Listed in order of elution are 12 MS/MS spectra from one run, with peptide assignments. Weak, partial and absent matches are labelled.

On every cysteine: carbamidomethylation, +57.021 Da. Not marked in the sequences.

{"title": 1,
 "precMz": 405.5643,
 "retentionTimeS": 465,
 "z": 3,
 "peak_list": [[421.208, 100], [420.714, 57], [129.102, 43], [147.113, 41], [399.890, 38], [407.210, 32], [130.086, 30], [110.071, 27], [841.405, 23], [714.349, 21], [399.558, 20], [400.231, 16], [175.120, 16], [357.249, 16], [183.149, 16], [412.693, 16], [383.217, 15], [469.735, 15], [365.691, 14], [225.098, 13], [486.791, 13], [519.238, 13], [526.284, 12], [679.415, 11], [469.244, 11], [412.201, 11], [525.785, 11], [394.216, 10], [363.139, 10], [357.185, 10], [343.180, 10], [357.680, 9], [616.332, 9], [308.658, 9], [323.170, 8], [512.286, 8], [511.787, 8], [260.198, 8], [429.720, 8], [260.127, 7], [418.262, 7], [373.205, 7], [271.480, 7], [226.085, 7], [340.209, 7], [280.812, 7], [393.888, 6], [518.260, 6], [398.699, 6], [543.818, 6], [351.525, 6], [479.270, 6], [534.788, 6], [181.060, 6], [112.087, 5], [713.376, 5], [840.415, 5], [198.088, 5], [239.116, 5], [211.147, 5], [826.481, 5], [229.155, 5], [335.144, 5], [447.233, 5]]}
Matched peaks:
imm(H): 110.071
imm(R-NH3): 112.087
y1-H2O: 129.102
y1-NH3: 130.086
y1: 147.113
b2-H2O: 225.098
b2-NH3: 226.085
b4-NH3++: 260.127
y2: 260.198
internal PPQ: 323.170
y6++: 340.209
y3: 357.249
b3-NH3: 363.139
b6++: 365.691
parent-H2O+++: 399.558
parent-NH3+++: 399.890
y7++: 418.262
b7-H2O++: 420.714
b7-NH3++: 421.208
b7++: 429.720
b8-H2O++: 469.244
b8-NH3++: 469.735
internal RPPQ: 479.270
y8++: 486.791
b4-H2O: 518.260
b4-NH3: 519.238
b9-H2O++: 525.785
b9-H2O++ isotope: 526.284
b9++: 534.788
y9++: 543.818
y6: 679.415
b7-H2O: 840.415
b7-NH3: 841.405
Leading candidate: QNHRPPQPLK
Probability correct: 99%
Monoisotopic mass: 1213.6680 Da

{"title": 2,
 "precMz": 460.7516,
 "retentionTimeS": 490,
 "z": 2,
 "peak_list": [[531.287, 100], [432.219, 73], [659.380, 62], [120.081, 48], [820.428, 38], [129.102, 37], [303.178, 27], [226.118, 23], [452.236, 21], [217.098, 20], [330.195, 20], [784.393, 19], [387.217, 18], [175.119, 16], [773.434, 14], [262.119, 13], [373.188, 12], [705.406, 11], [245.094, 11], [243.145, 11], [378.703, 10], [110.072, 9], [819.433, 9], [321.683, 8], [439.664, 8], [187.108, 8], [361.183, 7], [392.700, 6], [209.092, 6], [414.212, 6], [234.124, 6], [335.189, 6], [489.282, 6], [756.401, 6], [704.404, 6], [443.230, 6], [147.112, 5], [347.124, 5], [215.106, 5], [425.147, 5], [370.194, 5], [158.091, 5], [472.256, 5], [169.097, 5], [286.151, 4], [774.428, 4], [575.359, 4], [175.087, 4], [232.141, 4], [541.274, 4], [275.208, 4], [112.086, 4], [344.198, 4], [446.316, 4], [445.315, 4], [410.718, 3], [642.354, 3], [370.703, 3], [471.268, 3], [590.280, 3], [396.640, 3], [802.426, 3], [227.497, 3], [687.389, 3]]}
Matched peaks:
imm(R-NH3): 112.086
imm(F): 120.081
y1-NH3: 158.091
y1: 175.119
y2: 232.141
a2: 234.124
internal NK: 243.145
b2-NH3: 245.094
b2: 262.119
y3-NH3: 286.151
y3: 303.178
y6-NH3++: 321.683
y6++: 330.195
b3-NH3: 373.188
y7-NH3++: 378.703
y7++: 387.217
y4-H2O: 414.212
y4: 432.219
parent-NH3++: 452.236
b4-H2O: 471.268
b4-NH3: 472.256
b4: 489.282
y5: 531.287
y6-NH3: 642.354
y6: 659.380
y7-NH3: 756.401
y7: 773.434
Leading candidate: FNKVEAGR
Probability correct: 99%
Monoisotopic mass: 919.4876 Da

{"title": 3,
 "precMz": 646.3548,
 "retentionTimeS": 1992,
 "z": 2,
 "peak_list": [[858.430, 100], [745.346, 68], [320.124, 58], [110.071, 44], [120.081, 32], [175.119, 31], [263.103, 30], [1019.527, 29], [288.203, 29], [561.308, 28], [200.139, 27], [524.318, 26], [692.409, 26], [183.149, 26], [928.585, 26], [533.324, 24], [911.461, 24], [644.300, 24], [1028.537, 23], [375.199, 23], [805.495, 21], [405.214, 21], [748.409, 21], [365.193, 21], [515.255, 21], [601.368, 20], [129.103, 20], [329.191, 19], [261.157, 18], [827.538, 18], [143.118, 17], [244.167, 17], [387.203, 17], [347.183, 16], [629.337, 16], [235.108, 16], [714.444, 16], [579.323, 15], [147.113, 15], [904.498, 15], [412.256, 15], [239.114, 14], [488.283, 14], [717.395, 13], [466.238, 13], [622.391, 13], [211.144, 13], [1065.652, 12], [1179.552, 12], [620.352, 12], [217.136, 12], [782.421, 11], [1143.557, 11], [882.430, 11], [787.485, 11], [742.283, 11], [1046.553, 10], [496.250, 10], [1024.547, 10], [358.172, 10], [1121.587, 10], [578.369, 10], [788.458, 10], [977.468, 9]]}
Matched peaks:
y1-H2O: 129.103
a2: 143.118
y1: 147.113
y2: 244.167
y4: 412.256
y10++: 561.308
y6: 622.391
y7: 782.421
y8: 911.461
y9: 1024.547
y10: 1121.587
Leading candidate: AVPLECPLPAPK
Probability correct: 90%
Monoisotopic mass: 1290.7006 Da | Protein: A-kinase anchoring protein 1 (AKAP1, E1BMU6) | Residues: 131-142
Probably mixed in: NLHTLILINNK, charge 2, m/z 646.89; its peaks: y2 261.157, b3 365.193, y3 375.199, b4 466.238, y4 488.283, b5 579.323, y5 601.368, b6 692.409, y6 714.444, b7 805.495, y7 827.538, y8 928.585

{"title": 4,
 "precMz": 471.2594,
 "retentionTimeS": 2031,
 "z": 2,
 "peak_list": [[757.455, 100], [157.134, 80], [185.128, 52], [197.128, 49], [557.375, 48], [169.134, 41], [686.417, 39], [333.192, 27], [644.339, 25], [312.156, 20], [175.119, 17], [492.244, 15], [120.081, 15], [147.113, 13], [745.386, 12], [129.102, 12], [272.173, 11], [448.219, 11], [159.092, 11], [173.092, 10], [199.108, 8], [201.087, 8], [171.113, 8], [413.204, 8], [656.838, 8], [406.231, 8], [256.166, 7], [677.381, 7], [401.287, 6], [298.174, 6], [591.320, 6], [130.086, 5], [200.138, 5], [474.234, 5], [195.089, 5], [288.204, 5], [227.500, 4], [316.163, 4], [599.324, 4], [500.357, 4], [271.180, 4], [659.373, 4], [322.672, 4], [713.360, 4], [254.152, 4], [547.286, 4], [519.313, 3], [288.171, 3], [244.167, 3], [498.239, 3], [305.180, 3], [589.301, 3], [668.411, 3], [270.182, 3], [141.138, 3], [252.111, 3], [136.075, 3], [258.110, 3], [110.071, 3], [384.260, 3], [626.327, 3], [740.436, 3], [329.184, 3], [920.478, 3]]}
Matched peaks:
a2: 169.134
y1: 175.119
b2: 197.128
y2-NH3: 271.180
y2: 288.204
a3: 298.174
y7-NH3++: 413.204
y5-NH3: 599.324
y6: 745.386
Leading candidate: VPEVNDLR
Probability correct: 45%
Next best: FKM(ox)LTSAK - 15%
Probably mixed in: ALAEGVLLR, charge 2, m/z 471.29; its peaks: b2 185.128, b3 256.166, y3 401.287, y4 500.357, y5 557.375, y6 686.417, y7 757.455

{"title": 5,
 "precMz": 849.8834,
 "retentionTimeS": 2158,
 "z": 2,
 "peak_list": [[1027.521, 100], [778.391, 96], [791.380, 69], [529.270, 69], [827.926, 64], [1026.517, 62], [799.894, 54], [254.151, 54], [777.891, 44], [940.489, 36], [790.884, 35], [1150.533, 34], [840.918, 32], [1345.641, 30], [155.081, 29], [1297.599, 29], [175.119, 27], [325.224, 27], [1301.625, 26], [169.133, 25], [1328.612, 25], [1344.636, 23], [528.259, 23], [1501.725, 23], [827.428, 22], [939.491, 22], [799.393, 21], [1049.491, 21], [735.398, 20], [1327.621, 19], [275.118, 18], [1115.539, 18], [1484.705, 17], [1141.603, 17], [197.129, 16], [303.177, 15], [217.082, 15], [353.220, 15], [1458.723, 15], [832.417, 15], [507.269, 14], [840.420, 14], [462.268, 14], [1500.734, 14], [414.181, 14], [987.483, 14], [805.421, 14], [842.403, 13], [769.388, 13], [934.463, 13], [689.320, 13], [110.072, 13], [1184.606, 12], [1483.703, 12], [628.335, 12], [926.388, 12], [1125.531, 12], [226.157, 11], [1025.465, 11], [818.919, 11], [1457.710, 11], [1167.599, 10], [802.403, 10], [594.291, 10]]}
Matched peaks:
y1: 175.119
b2: 217.082
y2: 303.177
y4: 529.270
y6: 805.421
y7: 934.463
y8: 1049.491
y9: 1150.533
y10: 1297.599
Leading candidate: DTGQFTDEYLPEQR
Probability correct: 90%
Monoisotopic mass: 1697.7533 Da | Protein: Nidogen-2 (NID2, A7E306) | Residues: 1275-1288

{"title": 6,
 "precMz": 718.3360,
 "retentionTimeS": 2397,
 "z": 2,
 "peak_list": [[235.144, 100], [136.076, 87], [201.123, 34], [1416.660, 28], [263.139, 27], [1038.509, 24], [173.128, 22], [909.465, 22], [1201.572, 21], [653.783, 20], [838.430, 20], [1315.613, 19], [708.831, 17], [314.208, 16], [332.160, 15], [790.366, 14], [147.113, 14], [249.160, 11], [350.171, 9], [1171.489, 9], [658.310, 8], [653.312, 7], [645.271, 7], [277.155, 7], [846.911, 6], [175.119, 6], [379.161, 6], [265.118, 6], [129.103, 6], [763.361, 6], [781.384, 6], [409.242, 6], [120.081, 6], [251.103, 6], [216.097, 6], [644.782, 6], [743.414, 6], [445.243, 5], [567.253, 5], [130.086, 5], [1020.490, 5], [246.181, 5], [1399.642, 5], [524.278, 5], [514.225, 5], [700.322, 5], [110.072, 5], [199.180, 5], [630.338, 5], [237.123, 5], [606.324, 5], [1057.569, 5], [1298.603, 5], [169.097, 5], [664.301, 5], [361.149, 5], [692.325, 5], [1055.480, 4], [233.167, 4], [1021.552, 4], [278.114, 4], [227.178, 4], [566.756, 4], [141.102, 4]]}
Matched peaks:
y1-H2O: 129.103
y1-NH3: 130.086
y1: 147.113
b7: 700.322
Leading candidate: QQGGSELEELMSK
Probability correct: 60%
Probably mixed in: YVSLIYTNYEAGKEDYVK, charge 3, m/z 719.02; its peaks: y2 246.181, b2 263.139, b3 350.171, y3 409.242, y5 653.312, y7 838.430, y8 909.465, y9 1038.509, y10 1201.572, y11 1315.613, y12 1416.660

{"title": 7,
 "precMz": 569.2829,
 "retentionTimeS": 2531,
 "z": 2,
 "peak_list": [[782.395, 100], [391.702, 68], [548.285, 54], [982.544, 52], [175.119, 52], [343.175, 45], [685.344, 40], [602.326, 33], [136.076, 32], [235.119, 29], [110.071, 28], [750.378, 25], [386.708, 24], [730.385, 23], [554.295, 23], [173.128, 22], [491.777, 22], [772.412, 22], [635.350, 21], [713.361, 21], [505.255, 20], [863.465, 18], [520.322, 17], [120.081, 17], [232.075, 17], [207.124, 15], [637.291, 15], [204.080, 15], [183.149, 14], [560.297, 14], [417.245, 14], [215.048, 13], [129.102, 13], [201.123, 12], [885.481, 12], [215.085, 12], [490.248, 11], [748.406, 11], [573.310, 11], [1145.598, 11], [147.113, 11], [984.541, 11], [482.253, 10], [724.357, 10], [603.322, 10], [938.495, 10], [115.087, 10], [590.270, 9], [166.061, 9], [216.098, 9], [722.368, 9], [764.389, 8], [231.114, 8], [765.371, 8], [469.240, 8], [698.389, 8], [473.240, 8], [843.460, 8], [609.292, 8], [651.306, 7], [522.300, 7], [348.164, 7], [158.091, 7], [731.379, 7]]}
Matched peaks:
imm(F): 120.081
y1-NH3: 158.091
y1: 175.119
b2: 216.098
y3: 417.245
y6: 750.378
Leading candidate: NTTAFGEELR
Probability correct: 90%
Monoisotopic mass: 1136.5462 Da | Protein: Ribonuclease P protein subunit p38 (RPP38, Q32LC1) | Residues: 185-194
Probably mixed in: VGDDHLLLLQGEQLR, charge 3, m/z 569.31; its peaks: y5 602.326, b6 637.291, y6 730.385, b8 863.465

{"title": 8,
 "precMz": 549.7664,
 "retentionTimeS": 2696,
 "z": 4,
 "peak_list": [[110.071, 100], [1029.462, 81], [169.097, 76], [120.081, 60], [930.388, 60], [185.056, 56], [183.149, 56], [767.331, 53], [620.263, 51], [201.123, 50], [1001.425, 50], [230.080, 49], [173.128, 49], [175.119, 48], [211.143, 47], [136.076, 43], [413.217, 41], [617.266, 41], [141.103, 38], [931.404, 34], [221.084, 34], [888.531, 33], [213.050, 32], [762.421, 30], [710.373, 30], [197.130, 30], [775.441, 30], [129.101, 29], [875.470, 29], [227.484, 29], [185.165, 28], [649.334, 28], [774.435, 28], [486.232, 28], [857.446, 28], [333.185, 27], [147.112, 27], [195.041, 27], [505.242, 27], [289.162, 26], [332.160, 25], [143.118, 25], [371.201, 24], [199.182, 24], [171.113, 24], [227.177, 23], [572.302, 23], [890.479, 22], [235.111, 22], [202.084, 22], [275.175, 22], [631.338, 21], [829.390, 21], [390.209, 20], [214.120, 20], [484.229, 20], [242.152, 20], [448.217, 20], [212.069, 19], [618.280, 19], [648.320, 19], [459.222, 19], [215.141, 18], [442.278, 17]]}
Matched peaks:
imm(H): 110.071
y1-H2O: 129.101
imm(Y): 136.076
y1: 147.112
a2: 202.084
b2-H2O: 212.069
b2-NH3: 213.050
b2: 230.080
y3: 371.201
y4: 486.232
y5: 617.266
y14++: 829.390
y9: 1029.462
Leading candidate: DNPLVNYTHLPSEVMDHSK
Probability correct: 90%
Monoisotopic mass: 2195.0317 Da | Protein: Sulfotransferase 1B1 (SULT1B1, Q3T0Y3) | Residues: 235-253

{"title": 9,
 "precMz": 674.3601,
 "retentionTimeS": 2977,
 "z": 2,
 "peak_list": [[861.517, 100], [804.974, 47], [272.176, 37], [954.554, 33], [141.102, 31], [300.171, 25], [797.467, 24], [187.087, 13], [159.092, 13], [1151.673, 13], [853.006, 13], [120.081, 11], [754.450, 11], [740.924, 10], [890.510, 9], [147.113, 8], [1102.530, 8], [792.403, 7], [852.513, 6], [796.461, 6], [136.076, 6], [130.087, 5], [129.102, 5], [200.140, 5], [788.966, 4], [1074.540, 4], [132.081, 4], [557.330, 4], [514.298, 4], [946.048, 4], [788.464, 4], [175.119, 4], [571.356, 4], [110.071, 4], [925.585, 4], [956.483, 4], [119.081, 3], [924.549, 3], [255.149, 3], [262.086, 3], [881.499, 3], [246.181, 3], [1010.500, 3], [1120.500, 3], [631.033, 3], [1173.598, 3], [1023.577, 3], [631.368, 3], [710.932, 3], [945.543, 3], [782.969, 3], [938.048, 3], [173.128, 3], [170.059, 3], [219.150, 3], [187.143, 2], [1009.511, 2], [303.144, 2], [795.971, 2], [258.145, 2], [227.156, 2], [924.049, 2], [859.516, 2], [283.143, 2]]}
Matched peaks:
imm(F): 120.081
y1-H2O: 129.102
y1-NH3: 130.087
imm(Y): 136.076
y1: 147.113
y2: 246.181
b2-NH3: 303.144
b6: 792.403
a8: 1074.540
b8: 1102.530
Leading candidate: YRPLFDYFVK
Probability correct: 90%
Monoisotopic mass: 1346.7023 Da | Protein: Isoleucine--tRNA ligase, cytoplasmic (IARS1, A0AAA9TK25) | Residues: 305-314

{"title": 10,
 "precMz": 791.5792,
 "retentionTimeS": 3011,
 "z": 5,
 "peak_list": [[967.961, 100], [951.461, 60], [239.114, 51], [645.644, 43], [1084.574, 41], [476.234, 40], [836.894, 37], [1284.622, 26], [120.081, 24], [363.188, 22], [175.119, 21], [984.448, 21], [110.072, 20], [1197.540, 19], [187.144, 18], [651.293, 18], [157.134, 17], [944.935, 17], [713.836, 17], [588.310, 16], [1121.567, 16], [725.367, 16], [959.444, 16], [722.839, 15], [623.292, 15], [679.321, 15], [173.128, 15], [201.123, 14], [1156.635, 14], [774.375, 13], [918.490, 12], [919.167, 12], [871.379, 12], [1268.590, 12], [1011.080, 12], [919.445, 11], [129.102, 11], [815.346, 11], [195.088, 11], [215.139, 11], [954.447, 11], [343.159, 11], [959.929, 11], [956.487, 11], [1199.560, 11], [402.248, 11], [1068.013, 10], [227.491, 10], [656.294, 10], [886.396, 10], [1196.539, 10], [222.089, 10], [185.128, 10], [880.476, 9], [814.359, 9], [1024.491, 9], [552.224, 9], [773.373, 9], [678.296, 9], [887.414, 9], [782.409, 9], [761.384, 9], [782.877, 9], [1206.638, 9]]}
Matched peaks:
imm(H): 110.072
imm(F): 120.081
internal SL-CO: 173.128
y1: 175.119
internal SL: 201.123
b2: 239.114
internal DNL: 343.159
y6++: 363.188
y3: 402.248
y8++: 476.234
internal PGMEH: 552.224
y5: 588.310
y17+++: 645.644
internal PGMEHV: 651.293
b6: 656.294
b13++: 679.321
b14-H2O++: 713.836
b14++: 722.839
y6: 725.367
b16++: 836.894
y16++: 919.445
b18-H2O++: 944.935
y8: 951.461
y17-NH3++: 959.444
y17++: 967.961
y18++: 1024.491
y19++: 1068.013
y10: 1121.567
y11: 1284.622
Leading candidate: THSDSKPYGPTSVSLDFSLPGMEHVYGIPEHADNLR
Probability correct: 90%
Monoisotopic mass: 3952.8690 Da | Protein: Neutral alpha-glucosidase AB (GANAB, F1N6Y1) | Residues: 254-289

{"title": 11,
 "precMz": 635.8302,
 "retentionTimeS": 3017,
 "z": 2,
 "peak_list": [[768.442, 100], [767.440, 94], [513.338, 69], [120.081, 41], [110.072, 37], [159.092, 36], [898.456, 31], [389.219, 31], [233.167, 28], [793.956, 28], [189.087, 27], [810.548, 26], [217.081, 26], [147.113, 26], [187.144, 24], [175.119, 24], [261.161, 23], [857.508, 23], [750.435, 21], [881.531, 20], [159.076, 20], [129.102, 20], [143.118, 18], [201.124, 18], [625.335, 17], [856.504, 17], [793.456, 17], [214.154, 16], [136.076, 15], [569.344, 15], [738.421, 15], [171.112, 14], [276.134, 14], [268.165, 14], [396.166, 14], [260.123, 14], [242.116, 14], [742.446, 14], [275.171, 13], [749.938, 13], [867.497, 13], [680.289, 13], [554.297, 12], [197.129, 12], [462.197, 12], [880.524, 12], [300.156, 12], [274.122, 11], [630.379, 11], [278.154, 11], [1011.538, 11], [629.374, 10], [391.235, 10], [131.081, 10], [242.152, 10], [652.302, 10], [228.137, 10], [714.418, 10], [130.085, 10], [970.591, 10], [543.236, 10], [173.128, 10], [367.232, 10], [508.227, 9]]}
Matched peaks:
y1-H2O: 129.102
y1-NH3: 130.085
a2: 131.081
imm(Y): 136.076
y1: 147.113
b2: 159.076
b3-H2O: 242.116
b3: 260.123
y2: 278.154
y3: 391.235
y4: 554.297
y5: 625.335
y6: 738.421
y7: 898.456
y8: 1011.538
Leading candidate: SATLCIAYLMK
Probability correct: 99%
Monoisotopic mass: 1269.6461 Da | Protein: Dual specificity protein phosphatase 14 (DUSP14, Q17QM8) | Residues: 118-128
Probably mixed in: LFQLPTPPLSR, charge 2, m/z 634.87; its peaks: y1 175.119, b2 261.161, b3 389.219, y5 569.344, y7 767.440, y8 880.524

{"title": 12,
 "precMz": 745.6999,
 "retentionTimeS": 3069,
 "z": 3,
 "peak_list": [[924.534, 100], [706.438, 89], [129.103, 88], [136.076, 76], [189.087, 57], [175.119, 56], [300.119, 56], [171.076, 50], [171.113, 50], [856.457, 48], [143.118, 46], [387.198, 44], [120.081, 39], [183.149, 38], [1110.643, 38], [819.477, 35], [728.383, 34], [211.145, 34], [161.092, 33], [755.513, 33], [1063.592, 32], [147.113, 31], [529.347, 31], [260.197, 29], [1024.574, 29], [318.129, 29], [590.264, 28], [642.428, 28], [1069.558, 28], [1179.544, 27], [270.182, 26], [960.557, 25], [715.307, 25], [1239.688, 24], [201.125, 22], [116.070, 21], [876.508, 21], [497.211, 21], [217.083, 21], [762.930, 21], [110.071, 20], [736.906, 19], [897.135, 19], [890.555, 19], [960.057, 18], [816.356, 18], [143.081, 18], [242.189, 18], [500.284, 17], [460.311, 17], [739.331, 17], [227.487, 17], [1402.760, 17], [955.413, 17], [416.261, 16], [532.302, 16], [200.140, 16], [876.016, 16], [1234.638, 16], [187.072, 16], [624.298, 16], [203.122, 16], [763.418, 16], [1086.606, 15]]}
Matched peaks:
imm(F): 120.081
y1: 175.119
y3: 416.261
y4: 529.347
y5: 642.428
b7: 715.307
y6: 755.513
b8: 816.356
y9: 1086.606
Leading candidate: GRDPSSDTFGEDSELLLQIR
Probability correct: 90%
Monoisotopic mass: 2234.0815 Da | Protein: SUMO-activating enzyme subunit 1 (SAE1, A2VE14) | Residues: 254-273

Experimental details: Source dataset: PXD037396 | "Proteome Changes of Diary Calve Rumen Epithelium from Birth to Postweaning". Origin (species): Bos taurus. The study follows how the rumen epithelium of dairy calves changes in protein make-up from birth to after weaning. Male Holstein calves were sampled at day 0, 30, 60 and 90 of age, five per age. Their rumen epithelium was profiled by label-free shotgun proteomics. Enzymatic digestion was performed using trypsin. Which instrument and fragmentation? Q Exactive HF and HCD.